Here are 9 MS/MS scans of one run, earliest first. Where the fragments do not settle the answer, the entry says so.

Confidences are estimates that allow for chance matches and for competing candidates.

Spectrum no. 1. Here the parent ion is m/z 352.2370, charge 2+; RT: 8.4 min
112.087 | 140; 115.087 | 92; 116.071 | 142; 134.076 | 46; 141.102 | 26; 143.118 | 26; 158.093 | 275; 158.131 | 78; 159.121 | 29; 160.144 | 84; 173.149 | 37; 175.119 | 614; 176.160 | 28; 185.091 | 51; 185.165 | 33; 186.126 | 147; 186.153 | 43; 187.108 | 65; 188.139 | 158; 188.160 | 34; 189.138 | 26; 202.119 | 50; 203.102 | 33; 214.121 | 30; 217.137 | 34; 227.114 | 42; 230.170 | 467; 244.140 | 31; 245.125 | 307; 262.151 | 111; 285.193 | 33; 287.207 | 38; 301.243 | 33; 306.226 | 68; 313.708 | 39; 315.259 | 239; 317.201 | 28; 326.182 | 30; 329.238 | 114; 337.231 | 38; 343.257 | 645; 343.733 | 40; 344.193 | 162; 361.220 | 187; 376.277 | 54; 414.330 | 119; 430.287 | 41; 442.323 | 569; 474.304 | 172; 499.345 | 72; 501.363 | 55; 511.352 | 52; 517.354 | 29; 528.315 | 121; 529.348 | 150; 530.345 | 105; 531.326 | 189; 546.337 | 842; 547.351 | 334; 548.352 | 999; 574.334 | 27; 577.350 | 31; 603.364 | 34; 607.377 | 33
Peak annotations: none
Candidates, best first: unidentified

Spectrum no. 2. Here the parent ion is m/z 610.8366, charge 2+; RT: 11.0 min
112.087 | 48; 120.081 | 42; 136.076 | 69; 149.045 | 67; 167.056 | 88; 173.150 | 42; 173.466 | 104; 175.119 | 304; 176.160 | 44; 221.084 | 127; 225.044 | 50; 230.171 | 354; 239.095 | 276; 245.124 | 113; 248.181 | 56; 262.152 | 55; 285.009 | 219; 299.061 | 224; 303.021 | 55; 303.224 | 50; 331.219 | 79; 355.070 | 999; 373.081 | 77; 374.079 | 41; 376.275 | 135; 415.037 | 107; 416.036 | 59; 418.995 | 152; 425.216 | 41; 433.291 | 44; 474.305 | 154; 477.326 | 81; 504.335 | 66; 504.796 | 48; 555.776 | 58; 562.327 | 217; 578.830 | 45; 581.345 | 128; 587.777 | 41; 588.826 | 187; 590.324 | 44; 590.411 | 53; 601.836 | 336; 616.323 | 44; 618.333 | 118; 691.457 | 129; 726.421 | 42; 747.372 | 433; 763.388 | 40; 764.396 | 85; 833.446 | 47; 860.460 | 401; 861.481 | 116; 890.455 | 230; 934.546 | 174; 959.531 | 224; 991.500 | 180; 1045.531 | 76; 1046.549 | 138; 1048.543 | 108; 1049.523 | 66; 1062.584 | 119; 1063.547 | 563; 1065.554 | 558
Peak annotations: 175.12 [y1 +R], 262.15 [y2 +S], 474.31 [y4 +LV], 833.45 [y7 +TEE], 890.46 [y8 +G], 331.22 [b1 +(+229.16)-T], 618.33 [b4 +GTE], 747.37 [b5 +E], 860.46 [b6 +L], 959.53 [b7 +V], 1046.55 [b8 +S], 245.12 [y2-NH3], 303.22 [a1], 601.84 [p-H2O++], 112.09 [imm(R-NH3)], 230.17 [whole tag]
Candidates, best first: {"(+229.16)-TGTEELVSR": "strong"}

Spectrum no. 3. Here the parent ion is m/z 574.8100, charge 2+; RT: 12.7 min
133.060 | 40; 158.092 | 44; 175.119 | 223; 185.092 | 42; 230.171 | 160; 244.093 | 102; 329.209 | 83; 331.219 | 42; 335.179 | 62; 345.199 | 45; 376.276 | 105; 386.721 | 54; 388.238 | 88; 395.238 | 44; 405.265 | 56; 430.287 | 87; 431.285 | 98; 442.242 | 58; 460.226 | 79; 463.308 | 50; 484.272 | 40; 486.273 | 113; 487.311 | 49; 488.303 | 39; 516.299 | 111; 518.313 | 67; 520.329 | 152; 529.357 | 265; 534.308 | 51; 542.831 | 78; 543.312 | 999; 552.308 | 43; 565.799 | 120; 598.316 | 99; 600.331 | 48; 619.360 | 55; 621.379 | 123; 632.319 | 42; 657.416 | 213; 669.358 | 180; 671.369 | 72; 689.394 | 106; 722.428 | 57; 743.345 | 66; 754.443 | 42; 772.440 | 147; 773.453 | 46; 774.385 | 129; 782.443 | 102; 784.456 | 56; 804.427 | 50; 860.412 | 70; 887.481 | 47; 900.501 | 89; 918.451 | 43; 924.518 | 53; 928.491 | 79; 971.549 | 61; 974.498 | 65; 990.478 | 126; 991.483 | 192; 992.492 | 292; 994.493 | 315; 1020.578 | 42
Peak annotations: 175.12 [y1 +R], 689.39 [y6], 804.43 [y7 +D], 345.20 [b1 +(+229.16)-D], 460.23 [b2 +D], 774.39 [b5 +LSN], 887.48 [b6 +L], 974.50 [b7 +S], 158.09 [y1-NH3], 565.80 [p-H2O++], 230.17 [whole tag]
Candidates, best first: {"(+229.16)-DDLSNLSR": "moderate"}

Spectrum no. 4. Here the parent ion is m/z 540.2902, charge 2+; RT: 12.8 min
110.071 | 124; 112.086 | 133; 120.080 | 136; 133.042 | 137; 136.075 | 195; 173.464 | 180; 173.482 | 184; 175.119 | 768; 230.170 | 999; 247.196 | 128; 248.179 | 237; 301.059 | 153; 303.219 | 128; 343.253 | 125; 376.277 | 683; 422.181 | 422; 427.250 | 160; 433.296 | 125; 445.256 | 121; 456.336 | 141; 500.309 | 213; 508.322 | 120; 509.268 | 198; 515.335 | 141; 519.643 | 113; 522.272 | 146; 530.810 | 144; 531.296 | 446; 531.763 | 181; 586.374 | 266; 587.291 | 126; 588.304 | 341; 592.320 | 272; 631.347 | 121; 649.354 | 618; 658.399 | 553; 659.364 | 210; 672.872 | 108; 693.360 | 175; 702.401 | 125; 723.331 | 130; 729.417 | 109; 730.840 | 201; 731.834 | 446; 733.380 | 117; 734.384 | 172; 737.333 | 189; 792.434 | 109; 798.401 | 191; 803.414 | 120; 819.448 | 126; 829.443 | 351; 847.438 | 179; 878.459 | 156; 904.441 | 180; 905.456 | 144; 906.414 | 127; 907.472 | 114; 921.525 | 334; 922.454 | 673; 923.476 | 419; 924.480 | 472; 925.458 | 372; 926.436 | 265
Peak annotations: none
Candidates, best first: unassigned

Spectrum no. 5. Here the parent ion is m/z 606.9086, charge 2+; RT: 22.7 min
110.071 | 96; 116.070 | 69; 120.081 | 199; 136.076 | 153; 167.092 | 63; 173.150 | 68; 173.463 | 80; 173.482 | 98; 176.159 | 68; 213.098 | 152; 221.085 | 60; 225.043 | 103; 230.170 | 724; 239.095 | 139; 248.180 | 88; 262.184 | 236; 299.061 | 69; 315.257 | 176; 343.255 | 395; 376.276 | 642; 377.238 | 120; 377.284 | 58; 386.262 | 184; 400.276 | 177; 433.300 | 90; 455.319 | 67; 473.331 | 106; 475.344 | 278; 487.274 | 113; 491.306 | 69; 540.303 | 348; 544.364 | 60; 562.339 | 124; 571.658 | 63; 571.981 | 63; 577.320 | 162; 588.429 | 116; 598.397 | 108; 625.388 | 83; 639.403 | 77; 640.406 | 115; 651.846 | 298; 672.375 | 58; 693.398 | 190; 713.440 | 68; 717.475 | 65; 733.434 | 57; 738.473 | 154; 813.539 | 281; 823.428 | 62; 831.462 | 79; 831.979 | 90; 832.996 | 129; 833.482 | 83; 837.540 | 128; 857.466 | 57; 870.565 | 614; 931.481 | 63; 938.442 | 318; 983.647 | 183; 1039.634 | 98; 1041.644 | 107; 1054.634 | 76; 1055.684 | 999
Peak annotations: 376.28 [y1 +K(+229.16)], 475.34 [y2 +V], 588.43 [y3 +L], 813.54 [y5 +PQ], 870.57 [y6 +G], 343.26 [b1 +(+229.16)-L], 400.28 [b2 +G], 625.39 [b4 +PQ], 738.47 [b5 +L], 837.54 [b6 +V], 315.26 [a1], 598.40 [p-NH3++], 230.17 [whole tag]
Candidates, best first: {"(+229.16)-LGPQLVK(+229.16)": "weak"}

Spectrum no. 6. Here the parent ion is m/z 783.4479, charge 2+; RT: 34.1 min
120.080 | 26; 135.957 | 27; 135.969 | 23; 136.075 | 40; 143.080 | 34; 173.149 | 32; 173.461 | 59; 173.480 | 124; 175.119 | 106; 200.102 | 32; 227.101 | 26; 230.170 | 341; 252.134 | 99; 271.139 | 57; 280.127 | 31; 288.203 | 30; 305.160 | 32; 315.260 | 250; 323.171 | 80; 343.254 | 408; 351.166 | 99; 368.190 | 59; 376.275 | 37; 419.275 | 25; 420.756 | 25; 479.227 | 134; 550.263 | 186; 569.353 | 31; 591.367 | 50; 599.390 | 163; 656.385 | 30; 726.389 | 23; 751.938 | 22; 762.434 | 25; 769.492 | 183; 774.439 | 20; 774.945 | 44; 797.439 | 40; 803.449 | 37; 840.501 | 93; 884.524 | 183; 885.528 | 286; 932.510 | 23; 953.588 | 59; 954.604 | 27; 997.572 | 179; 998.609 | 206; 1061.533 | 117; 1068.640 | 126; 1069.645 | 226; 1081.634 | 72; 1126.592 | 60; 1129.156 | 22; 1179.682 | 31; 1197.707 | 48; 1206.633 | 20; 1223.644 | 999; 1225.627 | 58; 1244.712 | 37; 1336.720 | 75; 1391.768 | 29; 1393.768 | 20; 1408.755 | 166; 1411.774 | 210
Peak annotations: 175.12 [y1 +R], 726.39 [y5], 797.44 [y6 +A], 1126.59 [y9 +ESL], 1223.64 [y10 +P], 343.25 [b1 +(+229.16)-L], 569.35 [b3 +PE], 656.39 [b4 +S], 840.50 [b6 +LA], 953.59 [b7 +L], 1081.63 [b8 +Q], 1244.71 [b9 +Y], 1391.77 [b10 +F], 305.16 [y2-NH3], 1206.63 [y10-NH3], 315.26 [a1], 774.44 [p-H2O++], 774.95 [p-NH3++], 120.08 [imm(F)], 136.08 [imm(Y)], 230.17 [whole tag]
Candidates, best first: {"(+229.16)-LPESLALQYFR": "very strong"}

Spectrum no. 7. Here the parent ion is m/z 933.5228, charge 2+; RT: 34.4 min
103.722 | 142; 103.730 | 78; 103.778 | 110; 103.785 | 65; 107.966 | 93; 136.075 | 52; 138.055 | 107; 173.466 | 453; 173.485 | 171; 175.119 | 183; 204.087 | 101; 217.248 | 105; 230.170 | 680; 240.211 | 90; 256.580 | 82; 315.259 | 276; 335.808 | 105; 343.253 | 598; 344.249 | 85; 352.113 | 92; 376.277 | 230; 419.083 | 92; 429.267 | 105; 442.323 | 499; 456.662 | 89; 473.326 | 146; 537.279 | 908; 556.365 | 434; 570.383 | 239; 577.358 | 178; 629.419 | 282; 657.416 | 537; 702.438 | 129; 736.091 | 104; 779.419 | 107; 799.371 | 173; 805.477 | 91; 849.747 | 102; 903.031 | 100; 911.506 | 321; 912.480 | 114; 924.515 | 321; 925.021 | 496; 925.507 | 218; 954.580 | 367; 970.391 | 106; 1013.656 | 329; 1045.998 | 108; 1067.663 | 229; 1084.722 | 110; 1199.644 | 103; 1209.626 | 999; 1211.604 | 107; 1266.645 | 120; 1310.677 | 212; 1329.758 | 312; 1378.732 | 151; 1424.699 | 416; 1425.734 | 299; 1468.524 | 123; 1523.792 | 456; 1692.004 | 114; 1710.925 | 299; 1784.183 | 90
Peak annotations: 175.12 [y1 +R], 537.28 [y4 +NTF], 799.37 [y6 +FD], 1209.63 [y10], 1310.68 [y11 +T], 1424.70 [y12 +N], 1523.79 [y13 +V], 343.25 [b1 +(+229.16)-L], 442.32 [b2 +V], 556.37 [b3 +N], 657.42 [b4 +T], 954.58 [b7 +PSI], 1067.66 [b8 +I], 1329.76 [b10 +FD], 315.26 [a1], 629.42 [a4], 924.52 [p-H2O++], 230.17 [whole tag], 925.02 [p-H2O++ M+1]
Candidates, best first: {"(+229.16)-LVNTPSIIFDNTFR": "strong"}

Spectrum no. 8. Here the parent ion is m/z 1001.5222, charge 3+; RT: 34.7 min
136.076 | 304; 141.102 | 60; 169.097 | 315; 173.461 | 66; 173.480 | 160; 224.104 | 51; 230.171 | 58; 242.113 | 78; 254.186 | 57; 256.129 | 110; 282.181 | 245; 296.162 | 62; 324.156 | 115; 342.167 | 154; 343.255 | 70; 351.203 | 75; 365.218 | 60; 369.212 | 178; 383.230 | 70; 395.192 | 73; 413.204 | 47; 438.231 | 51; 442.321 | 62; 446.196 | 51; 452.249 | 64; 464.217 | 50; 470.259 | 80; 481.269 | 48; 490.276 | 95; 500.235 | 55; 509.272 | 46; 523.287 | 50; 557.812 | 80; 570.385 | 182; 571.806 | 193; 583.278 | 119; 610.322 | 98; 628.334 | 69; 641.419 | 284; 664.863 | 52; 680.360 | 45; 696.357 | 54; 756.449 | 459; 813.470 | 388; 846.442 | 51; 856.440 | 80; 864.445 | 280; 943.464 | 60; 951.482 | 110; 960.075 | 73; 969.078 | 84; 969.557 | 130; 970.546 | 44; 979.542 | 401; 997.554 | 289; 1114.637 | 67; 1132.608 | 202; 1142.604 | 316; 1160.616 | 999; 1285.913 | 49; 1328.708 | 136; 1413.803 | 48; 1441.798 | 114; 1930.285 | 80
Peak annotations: none
Candidates, best first: unidentified

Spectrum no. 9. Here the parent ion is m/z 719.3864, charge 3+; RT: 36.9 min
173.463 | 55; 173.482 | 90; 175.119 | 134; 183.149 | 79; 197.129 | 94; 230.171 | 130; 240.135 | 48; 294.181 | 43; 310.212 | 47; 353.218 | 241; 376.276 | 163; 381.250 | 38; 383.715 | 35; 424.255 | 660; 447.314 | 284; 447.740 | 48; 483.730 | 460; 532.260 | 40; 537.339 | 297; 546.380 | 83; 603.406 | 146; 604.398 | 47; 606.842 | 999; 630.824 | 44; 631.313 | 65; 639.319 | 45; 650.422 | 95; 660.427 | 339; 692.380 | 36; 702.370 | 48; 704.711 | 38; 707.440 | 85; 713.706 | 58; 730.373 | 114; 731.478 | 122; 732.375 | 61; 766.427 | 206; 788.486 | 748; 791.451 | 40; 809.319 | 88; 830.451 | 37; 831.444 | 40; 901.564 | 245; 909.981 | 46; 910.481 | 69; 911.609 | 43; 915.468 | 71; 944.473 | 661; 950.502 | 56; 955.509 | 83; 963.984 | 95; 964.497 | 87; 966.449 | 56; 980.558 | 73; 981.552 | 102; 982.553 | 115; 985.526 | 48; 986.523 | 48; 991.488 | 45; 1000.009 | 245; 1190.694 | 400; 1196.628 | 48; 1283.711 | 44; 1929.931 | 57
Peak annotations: none
Candidates, best first: no peptide assigned

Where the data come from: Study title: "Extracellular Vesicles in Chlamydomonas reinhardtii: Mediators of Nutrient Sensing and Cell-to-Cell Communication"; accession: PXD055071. Taxonomy: Chlamydomonas reinhardtii. Cells grown in TAP or nitrogen-free TAP under continuous light at 25 °C; extracellular vesicles isolated from culture medium and proteins analysed by LC-MS/MS on an Orbitrap Fusion. The sample: material: extracellular vesicles from culture medium. Proteins were subjected to digestion with trypsin. Note that the data were acquired on Orbitrap Fusion with HCD fragmentation.